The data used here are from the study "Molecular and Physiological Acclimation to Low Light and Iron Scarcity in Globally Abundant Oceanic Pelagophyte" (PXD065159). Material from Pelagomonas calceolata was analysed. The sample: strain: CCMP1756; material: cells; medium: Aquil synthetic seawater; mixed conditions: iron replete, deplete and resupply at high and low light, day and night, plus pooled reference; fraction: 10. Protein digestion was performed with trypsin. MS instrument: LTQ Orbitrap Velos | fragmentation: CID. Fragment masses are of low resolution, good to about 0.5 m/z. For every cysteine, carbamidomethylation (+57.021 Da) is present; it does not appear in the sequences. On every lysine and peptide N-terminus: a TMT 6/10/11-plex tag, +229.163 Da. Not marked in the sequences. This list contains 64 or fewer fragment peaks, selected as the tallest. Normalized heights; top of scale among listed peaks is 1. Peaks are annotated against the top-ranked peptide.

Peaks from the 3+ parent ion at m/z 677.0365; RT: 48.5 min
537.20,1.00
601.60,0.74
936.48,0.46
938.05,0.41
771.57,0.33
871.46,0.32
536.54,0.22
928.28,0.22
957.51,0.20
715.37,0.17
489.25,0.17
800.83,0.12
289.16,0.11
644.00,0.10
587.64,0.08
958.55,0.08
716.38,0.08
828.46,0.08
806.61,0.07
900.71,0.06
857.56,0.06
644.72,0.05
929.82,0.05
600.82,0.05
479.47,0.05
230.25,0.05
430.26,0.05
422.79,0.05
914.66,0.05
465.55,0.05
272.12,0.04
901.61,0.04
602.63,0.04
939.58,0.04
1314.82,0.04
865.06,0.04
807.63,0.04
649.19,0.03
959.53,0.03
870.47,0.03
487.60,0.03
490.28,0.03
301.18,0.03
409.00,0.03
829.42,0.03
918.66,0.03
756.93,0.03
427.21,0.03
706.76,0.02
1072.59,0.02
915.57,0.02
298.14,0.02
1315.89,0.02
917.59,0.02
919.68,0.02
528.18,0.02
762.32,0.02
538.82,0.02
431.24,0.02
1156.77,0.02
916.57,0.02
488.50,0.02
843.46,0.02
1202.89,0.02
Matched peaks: y2+ +NR = 289.16, y4+ +AE = 489.25, y6+ +PE = 715.37, y7+ +I = 828.46, y8+ +E = 957.51, y12++ = 800.83, y13++ +E = 865.06, b1+ +A = 301.18, b2+ +E = 430.26, b4++ +GK = 422.79, b7++ +LDE = 601.60, b8+ +I = 1314.82, b11++ +PEA = 806.61, b12++ +E = 871.46, b13++ +N = 928.28, y2-NH3+ = 272.12, b5-H2O+ = 939.58, y9++ or b6++ = 536.54, b2+ 13C = 431.24, y4+ 13C = 490.28, y6+ 13C = 716.38, y7+ 13C = 829.42, y8+ 13C = 958.55, b8+ 13C = 1315.89
Possible sequences:
* AEGKLDEIPEAENR (99%)
Modified residues: only the fixed ones
Elemental formula: C81[13C]8H147N21[15N]2O30
Monoisotopic mass: 2028.0893 Da
Bonds covered: 10 of 13
From protein: Plastid light harvesting protein (PECAL_1P24180, A0A8J2S753)
Location: 32-45
Organism: Pelagomonas calceolata
Neutral mass: 2028.088 Da
Specificity: one end was not made by the enzyme
Residues whose order the peaks leave open: G3-K4, L5-D6, P9-E10